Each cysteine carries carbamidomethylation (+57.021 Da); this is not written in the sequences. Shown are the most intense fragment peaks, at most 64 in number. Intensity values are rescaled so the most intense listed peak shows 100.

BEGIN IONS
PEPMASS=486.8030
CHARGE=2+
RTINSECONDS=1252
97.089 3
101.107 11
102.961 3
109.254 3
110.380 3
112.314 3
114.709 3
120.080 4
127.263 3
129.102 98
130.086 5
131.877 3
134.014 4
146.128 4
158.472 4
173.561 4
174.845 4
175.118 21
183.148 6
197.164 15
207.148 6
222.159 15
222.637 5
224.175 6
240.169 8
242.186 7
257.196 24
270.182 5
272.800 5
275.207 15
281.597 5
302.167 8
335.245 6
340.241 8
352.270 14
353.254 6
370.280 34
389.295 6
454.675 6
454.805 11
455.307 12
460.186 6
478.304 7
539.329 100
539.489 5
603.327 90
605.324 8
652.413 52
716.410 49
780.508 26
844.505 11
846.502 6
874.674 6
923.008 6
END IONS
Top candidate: KKLPALM(ox)R
Confidence: 0.99
Lower-ranked matches: nothing close
Mods: oxidation on M7
Theoretical neutral mass: 971.5950 Da
Error: -3.7 ppm
Bond coverage: 4 of 7
Residues the ladder does not order: P4-M7
Peak assignments: 539.329 is y5-CH4SO | 603.327 is y5 | 652.413 is y6-CH4SO | 716.410 is y6 | 370.280 is b3 | 780.508 is y7-CH4SO | 257.196 is b2 | 175.118 is y1 | 352.270 is b3-H2O | 455.307 is p-CH4SO²⁺ isotope | 844.505 is y7 | 454.805 is p-CH4SO²⁺ | 101.107 is a1 | 240.169 is b2-NH3 | 302.167 is y5²⁺ | 353.254 is b3-NH3

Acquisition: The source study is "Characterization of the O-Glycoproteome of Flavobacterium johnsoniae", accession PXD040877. The sample derives from Flavobacterium johnsoniae UW101. Sample details: strain: UW101; extract: SDS-PAGE gel bands, trypsin digest. The proteins underwent trypsin digestion. Data acquired on Orbitrap Fusion Lumos.